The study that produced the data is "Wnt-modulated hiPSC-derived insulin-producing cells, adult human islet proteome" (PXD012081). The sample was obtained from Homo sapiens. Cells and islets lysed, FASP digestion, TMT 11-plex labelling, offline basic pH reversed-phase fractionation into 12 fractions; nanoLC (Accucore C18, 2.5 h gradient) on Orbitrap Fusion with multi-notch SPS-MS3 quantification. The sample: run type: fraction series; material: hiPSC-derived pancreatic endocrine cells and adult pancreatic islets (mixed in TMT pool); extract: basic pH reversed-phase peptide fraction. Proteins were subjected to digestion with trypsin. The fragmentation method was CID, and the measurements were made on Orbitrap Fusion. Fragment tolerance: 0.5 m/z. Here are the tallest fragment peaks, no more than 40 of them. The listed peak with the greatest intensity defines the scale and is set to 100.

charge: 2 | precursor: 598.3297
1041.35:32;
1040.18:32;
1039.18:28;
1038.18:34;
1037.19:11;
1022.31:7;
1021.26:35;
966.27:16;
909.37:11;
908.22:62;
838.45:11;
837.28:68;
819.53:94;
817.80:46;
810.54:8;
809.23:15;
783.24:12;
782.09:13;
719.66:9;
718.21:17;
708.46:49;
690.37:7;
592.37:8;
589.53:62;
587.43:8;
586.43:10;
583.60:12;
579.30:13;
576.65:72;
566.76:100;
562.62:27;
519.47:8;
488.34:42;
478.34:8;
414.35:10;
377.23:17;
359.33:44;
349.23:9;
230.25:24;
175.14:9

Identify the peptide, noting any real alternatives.
(+229.16)-FTTEEALR
Conf.: secure, 99%

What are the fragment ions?
mz,ion
175.14,y1+ +R
359.33,y3+ +AL
488.34,y4+ +E
718.21,y6+ +TE
819.53,y7+ +T
377.23,b1+ +(+229.16)-F
478.34,b2+ +T
579.30,b3+ +T
708.46,b4+ +E
837.28,b5+ +E
908.22,b6+ +A
690.37,b4-H2O+
349.23,a1+
589.53,p-H2O++
838.45,b5+ isotope
909.37,b6+ isotope

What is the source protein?
Serine/threonine-protein kinase Chk2 (CHEK2, O96017), residues 475 to 482.

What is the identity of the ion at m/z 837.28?
m/z 837.28 is b5+: the first 5 residues (FTTEE), charge 1+.

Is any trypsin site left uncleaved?
Zero missed sites.

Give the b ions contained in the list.
b1, b2, b3, b4, b5 and b6.